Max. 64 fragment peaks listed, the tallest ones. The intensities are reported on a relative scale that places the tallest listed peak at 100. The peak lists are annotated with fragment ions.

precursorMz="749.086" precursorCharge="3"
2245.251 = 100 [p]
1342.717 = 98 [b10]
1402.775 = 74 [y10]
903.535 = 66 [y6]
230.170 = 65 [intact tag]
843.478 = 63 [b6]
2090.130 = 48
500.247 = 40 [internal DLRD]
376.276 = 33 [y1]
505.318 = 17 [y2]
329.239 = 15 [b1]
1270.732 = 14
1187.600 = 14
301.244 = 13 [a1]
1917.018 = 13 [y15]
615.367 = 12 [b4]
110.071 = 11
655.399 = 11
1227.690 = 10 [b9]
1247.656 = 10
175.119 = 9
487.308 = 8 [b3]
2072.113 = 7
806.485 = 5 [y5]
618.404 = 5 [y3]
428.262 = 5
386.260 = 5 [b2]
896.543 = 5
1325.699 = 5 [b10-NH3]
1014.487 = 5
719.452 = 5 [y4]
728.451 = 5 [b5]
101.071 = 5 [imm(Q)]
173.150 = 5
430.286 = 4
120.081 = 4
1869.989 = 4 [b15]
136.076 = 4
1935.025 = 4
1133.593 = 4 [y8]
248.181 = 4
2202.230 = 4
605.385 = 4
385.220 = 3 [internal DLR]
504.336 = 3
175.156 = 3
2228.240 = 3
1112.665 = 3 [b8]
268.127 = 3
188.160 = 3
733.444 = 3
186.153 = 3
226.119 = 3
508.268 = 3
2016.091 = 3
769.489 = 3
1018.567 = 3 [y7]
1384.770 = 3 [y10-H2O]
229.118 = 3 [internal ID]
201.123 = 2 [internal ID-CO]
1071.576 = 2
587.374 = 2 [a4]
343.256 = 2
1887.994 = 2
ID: [TMT6plex]-VGTQIDLRDDPSTIEK[TMT6plex]
Conf.: very high, 99%
PTMs: a TMT 6/10/11-plex tag on the N-terminus and a TMT 6/10/11-plex tag on K16; Chemical formula: C91[13C]8H167N23[15N]2O33; Calculated mass: 2244.2367 Da; Cleavages seen: 14 of 15; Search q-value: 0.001; Protein match: Cell division control protein 42 homolog (CDC42, P60953); Termini: one end was not made by the enzyme

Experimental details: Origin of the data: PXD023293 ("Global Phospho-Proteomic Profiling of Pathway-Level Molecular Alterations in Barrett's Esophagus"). organism=Homo sapiens. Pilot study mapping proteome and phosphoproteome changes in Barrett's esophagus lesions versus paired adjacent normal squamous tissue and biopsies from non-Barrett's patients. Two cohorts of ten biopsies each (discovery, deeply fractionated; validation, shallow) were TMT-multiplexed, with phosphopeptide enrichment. Sample details: material: esophageal biopsy; multiplexed: Barrett's esophagus, paired adjacent normal and non-Barrett's control biopsies. Digestion of the proteins employed trypsin. These spectra were measured on Q Exactive HF-X. These are deconvoluted peaks, so an ion of higher charge, the precursor included, can appear at its 1+ m/z.